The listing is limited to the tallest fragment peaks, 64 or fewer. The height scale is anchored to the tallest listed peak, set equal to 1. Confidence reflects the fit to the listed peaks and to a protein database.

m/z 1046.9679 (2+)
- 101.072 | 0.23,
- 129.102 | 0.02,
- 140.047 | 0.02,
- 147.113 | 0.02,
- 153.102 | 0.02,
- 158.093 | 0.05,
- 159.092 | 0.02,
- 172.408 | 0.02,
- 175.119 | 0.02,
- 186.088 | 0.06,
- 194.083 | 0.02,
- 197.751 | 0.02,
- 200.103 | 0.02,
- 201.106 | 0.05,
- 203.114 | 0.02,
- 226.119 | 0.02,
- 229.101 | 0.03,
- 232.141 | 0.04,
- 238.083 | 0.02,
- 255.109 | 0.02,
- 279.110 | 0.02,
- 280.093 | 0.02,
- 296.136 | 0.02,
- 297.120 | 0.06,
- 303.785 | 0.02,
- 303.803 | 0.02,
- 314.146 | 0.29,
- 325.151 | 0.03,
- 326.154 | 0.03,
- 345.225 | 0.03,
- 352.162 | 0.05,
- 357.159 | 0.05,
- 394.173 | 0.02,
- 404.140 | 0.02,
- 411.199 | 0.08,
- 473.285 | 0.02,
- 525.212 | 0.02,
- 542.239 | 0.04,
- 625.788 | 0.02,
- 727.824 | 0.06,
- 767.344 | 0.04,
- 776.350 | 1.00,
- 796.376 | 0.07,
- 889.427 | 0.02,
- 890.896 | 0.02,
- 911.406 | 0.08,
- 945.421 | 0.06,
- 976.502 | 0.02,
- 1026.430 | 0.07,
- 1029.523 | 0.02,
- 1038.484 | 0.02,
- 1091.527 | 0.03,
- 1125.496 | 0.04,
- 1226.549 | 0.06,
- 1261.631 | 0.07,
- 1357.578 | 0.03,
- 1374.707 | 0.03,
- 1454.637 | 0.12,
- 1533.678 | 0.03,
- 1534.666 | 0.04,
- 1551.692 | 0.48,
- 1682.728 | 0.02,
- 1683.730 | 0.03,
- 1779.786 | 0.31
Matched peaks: y13 2+ at 776.350; y13 at 1551.692; y15 at 1779.786; b3 at 314.146; imm(Q) at 101.072; y12 at 1454.637; y7 at 911.406; b4 at 411.199; y8 at 1026.430; y6 at 796.376; y10 at 1226.549; b3-NH3 at 297.120; y12 2+ at 727.824; y16-H2O 2+ at 945.421; b2 at 186.088; a2 at 158.093; internal-QPM at 357.159; internal-PM-CO at 201.106; y2 at 232.141; b5 at 542.239; y9 at 1125.496; y13-NH3 at 1534.666; y13-H2O 2+ at 767.344; y14 isotope at 1683.730; y11 at 1357.578; y3 at 345.225; internal-PM at 229.101; y13-H2O at 1533.678; internal-PMP at 326.154; b3-H2O at 296.136; y14 at 1682.728; b4-NH3 at 394.173; internal-AQ at 200.103; y1 at 175.119; internal-QP at 226.119; b5-NH3 at 525.212; y4 at 473.285
Candidates: {"NAQPMPPMTVDDC(cam)YQIGR": "very strong, 99%"}
Modified residues: carbamidomethylation on C13 | Calculated monoisotopic mass: 2091.9176 Da | Precursor mass error: +1.7 ppm | Bond coverage: 15 of 17 | Source protein: procollagen-proline 4-dioxygenase (LOC116299395, A0A6P8IE07)

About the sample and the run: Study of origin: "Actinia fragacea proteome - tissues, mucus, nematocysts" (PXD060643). This sample is of Actinia fragacea origin. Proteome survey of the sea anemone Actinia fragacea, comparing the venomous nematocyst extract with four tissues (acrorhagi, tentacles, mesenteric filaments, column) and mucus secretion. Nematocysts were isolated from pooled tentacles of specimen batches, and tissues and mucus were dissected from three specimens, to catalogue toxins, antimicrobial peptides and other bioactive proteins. Sample details: extract: SDT buffer protein extract, trypsin digest. Digestion was done with trypsin. Instrument: Q Exactive HF, HCD.